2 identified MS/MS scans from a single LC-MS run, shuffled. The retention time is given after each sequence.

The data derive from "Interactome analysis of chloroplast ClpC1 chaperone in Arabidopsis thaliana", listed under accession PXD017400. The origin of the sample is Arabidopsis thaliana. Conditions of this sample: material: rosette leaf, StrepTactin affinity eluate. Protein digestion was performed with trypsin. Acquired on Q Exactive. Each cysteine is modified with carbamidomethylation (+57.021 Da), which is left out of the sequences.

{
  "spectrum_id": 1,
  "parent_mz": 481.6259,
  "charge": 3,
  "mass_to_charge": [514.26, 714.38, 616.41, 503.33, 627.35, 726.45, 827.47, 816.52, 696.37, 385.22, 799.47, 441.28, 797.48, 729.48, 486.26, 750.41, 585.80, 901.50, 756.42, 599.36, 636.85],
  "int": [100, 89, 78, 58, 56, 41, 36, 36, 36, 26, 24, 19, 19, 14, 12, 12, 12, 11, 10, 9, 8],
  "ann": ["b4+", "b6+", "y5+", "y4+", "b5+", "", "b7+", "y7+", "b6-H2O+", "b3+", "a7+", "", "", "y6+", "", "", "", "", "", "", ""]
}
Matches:
1) RLDELSIIDLKK (0.99)
Recorded at 28.1 min

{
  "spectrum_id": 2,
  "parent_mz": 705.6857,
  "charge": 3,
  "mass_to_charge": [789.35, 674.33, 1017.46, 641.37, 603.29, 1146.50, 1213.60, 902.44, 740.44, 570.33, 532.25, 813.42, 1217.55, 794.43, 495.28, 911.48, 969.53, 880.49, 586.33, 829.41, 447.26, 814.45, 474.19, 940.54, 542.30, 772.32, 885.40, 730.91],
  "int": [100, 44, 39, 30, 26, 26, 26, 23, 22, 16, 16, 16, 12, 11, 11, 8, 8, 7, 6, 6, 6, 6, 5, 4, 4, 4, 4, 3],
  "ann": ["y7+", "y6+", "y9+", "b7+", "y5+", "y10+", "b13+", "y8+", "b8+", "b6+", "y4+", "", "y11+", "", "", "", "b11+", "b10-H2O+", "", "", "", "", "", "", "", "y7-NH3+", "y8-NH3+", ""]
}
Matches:
1) DKGVAVAVASAEDIDAANNER (0.99)
Recorded at 27.9 min